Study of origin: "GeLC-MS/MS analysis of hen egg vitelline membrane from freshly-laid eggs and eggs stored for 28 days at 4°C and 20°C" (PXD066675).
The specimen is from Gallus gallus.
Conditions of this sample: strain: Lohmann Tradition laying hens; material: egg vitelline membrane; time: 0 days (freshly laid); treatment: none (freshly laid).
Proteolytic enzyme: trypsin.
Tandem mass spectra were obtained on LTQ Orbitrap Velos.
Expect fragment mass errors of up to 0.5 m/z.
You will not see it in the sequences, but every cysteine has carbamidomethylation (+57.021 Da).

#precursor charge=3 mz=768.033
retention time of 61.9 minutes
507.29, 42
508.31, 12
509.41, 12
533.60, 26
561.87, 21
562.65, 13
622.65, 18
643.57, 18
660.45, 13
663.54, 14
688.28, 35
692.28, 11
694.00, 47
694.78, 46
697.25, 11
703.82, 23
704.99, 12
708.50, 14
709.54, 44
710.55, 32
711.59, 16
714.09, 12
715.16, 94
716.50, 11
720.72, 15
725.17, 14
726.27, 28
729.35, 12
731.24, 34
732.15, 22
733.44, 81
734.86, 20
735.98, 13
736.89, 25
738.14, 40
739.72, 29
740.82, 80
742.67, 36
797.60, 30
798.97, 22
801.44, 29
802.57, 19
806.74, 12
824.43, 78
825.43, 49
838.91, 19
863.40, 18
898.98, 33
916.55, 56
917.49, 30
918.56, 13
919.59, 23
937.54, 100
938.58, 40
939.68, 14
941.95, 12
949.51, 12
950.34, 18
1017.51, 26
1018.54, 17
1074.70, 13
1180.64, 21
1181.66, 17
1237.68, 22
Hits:
1. SGCRNIIDTYGKIDSDFQGR - almost certain, 99%
Chemical formula: C96H152N30O34S
Matched intensity: 43%
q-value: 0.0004
Source protein: Polymeric immunoglobulin receptor (PIGR, A0A8V1ACV0)
Protein positions: 192-211
Explained peaks:
m/z 507.29: y4
m/z 508.31: y4 isotope
m/z 509.41: b9^2+
m/z 561.87: y10^2+
m/z 643.57: y11^2+
m/z 688.28: b6
m/z 694.00: y12^2+
m/z 709.54: y6
m/z 797.60: b14^2+
m/z 801.44: b7
m/z 802.57: b7 isotope
m/z 824.43: y7
m/z 825.43: y7 isotope
m/z 916.55: b8
m/z 917.49: b8 isotope
m/z 937.54: y8
m/z 938.58: y8 isotope
m/z 1017.51: b9
m/z 1018.54: b9 isotope
m/z 1180.64: b10
m/z 1181.66: b10 isotope
m/z 1237.68: b11